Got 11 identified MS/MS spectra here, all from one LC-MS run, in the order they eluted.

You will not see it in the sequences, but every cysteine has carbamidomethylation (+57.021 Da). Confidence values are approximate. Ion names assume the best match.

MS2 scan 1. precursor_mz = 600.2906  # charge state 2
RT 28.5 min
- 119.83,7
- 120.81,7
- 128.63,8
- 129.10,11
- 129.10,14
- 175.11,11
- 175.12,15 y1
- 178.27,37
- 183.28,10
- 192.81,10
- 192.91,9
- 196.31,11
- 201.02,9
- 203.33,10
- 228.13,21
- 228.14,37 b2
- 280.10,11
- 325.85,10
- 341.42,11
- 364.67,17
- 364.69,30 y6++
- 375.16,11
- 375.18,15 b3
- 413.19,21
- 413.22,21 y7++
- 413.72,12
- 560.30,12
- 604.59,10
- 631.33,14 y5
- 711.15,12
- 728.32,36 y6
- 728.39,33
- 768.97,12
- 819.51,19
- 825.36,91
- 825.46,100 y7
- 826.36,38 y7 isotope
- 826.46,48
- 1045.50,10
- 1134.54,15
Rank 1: INM(+15.99)PPPTEER
Confidence in the match: 85%
Lower-ranked matches: none close
Chemical formula: C50H82N14O18S
Cleavages seen: 5 of 9
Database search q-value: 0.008
Neutral mass: 1198.567 Da

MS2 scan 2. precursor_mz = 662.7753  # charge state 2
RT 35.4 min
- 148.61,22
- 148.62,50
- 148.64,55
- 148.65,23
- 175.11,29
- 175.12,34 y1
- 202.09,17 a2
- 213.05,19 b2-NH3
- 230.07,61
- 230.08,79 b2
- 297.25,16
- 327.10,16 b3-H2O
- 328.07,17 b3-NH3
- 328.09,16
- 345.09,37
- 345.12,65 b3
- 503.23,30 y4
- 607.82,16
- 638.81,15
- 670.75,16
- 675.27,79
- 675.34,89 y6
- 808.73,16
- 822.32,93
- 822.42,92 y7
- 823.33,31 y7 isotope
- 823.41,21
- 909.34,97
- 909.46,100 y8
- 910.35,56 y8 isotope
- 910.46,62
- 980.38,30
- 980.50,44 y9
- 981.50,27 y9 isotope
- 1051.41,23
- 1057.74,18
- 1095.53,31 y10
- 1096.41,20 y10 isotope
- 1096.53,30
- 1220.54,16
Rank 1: NDDASFGDQAER
Confidence in the match: 99%
Lower-ranked matches: none close
Chemical formula: C52H77N17O24
Cleavages seen: 7 of 11
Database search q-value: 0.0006
Neutral mass: 1323.536 Da

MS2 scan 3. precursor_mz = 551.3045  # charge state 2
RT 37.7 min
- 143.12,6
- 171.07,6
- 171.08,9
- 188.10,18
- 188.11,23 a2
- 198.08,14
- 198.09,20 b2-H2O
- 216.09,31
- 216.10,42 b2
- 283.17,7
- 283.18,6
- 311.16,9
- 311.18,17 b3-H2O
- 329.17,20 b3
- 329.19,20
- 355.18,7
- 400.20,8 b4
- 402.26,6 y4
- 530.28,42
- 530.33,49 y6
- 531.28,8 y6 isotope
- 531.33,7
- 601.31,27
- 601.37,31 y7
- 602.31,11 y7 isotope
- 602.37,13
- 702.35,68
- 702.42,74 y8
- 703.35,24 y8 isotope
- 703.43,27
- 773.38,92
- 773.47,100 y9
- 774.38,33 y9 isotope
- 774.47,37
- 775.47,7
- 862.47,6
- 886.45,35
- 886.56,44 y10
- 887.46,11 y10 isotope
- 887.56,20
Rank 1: NTLATAGAVAGR
Confidence in the match: 99%
Lower-ranked matches: none close
Chemical formula: C45H80N16O16
Cleavages seen: 6 of 11
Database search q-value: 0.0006
Neutral mass: 1100.594 Da

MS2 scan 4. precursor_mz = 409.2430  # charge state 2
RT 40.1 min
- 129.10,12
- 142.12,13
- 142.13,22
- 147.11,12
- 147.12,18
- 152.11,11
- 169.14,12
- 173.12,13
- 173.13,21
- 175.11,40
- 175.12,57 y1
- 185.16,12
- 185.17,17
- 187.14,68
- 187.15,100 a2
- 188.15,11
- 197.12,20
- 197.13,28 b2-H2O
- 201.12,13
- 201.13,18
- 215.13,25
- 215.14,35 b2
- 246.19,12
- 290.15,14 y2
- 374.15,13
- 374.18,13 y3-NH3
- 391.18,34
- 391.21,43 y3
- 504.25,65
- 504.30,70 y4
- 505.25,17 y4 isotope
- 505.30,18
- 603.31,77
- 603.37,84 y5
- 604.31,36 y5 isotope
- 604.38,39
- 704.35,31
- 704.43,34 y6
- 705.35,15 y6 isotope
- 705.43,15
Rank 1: LTVITDR
Confidence in the match: 90%
Lower-ranked matches: LTVLTDR (5%)
I/L variants: identical fragment masses.
Chemical formula: C35H64N10O12
Cleavages seen: 6 of 6
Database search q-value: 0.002
Neutral mass: 816.471 Da

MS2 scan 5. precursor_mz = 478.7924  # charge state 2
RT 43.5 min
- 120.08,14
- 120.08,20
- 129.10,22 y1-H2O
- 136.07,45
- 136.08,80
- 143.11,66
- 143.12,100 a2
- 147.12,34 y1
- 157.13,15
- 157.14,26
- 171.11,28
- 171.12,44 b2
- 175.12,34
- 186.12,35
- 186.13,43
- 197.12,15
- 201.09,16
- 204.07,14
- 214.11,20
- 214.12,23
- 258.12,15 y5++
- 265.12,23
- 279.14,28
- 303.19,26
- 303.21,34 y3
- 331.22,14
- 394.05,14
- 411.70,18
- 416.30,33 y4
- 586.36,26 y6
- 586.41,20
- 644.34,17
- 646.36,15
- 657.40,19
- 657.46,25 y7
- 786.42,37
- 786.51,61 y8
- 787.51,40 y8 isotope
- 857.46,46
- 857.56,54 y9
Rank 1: VAEAAVIGVK
Confidence in the match: 98%
Lower-ranked matches: none close
Chemical formula: C43H77N11O13
Cleavages seen: 8 of 9
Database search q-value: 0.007
Neutral mass: 955.570 Da

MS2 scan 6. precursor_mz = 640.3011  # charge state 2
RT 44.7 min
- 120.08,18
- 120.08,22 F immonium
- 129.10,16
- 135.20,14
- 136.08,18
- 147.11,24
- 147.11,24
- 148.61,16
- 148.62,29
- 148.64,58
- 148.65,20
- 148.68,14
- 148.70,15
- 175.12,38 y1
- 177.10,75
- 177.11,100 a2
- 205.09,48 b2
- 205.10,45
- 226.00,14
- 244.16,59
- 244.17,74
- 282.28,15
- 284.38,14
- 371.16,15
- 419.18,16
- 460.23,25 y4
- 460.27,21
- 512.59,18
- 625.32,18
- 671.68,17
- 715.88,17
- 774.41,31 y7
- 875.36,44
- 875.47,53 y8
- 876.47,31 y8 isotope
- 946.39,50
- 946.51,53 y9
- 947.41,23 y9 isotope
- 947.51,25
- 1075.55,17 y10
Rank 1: GFEATDQAGLDR
Confidence in the match: 85%
Lower-ranked matches: none close
Chemical formula: C53H82N16O21
Cleavages seen: 6 of 11
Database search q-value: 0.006
Neutral mass: 1278.588 Da

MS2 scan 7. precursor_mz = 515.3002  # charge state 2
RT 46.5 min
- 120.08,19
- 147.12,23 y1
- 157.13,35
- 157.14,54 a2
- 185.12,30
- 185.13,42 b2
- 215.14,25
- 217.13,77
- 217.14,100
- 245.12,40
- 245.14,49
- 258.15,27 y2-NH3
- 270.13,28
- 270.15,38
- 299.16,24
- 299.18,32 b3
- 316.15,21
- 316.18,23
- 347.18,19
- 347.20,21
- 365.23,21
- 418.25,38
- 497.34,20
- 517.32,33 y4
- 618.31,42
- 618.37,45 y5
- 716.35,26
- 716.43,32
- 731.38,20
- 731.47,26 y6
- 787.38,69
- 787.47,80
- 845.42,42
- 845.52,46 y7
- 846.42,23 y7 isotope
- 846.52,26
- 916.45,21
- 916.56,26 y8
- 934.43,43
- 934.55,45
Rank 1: LANLTLEQK
Confidence in the match: 99%
Lower-ranked matches: none close
Chemical formula: C45H80N12O15
Cleavages seen: 6 of 8
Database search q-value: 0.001
Neutral mass: 1028.586 Da

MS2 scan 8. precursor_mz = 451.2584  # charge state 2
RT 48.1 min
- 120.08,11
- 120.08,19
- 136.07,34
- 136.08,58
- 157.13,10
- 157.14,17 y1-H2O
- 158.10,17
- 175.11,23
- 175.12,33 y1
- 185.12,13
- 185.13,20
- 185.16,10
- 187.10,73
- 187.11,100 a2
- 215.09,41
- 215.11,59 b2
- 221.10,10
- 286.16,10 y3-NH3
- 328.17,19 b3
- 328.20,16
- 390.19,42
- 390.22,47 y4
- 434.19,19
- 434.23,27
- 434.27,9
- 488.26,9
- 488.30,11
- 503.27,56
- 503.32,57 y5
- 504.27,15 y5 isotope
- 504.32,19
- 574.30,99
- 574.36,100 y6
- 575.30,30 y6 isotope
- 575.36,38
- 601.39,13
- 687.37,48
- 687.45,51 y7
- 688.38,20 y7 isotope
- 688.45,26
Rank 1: DVIAISAGR
Confidence in the match: 99%
Lower-ranked matches: none close
Chemical formula: C38H68N12O13
Cleavages seen: 5 of 8
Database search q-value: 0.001
Neutral mass: 900.502 Da

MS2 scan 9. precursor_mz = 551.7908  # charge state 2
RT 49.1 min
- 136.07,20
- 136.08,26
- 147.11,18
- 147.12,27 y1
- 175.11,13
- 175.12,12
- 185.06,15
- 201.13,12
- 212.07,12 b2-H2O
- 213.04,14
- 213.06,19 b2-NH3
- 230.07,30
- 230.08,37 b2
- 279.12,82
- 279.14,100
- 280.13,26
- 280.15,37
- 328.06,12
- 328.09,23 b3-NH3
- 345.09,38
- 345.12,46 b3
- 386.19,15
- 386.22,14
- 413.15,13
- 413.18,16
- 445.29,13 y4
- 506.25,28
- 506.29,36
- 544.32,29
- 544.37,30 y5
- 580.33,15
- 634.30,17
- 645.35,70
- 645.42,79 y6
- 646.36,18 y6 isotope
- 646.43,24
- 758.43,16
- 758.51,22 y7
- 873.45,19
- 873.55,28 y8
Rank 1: DNDLTVNAIK
Confidence in the match: 99%
Lower-ranked matches: none close
Chemical formula: C46H79N13O18
Cleavages seen: 6 of 9
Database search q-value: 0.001
Neutral mass: 1101.567 Da

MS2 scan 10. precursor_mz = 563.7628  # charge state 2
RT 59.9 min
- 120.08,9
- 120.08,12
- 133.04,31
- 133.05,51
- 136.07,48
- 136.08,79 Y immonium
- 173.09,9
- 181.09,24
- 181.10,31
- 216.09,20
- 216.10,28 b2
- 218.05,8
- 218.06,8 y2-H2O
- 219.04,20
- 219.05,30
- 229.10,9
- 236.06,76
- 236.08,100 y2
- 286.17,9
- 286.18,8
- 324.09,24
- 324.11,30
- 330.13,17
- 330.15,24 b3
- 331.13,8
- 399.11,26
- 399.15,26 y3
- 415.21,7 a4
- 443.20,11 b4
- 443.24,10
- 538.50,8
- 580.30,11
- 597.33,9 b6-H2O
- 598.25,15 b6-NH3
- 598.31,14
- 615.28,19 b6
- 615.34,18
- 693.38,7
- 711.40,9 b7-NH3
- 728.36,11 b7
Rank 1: TNNITAIYCG
Confidence in the match: 99%
Lower-ranked matches: none close
Chemical formula: C47H75N13O17S
Cleavages seen: 6 of 9
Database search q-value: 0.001
Neutral mass: 1125.511 Da

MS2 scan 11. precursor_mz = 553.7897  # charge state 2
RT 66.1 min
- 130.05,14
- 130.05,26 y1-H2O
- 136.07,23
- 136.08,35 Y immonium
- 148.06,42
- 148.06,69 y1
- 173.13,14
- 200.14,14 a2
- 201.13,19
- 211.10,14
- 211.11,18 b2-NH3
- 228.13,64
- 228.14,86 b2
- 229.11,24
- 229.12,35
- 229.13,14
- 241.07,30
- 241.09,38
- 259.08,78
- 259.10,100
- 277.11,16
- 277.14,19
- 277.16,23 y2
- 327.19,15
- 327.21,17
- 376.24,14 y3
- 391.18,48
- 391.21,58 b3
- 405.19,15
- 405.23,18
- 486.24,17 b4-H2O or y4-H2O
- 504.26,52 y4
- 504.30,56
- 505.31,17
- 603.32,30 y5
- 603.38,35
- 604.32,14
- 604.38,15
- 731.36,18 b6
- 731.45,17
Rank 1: VQYLVQVEE
Confidence in the match: 99%
Lower-ranked matches: none close
Chemical formula: C50H79N11O17
Cleavages seen: 7 of 8
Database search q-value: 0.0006
Neutral mass: 1105.565 Da

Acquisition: Protease for the digest: trypsin. Mass spectrometer used: Orbitrap Fusion Lumos. MS2 resolution: low (0.5 m/z tolerance).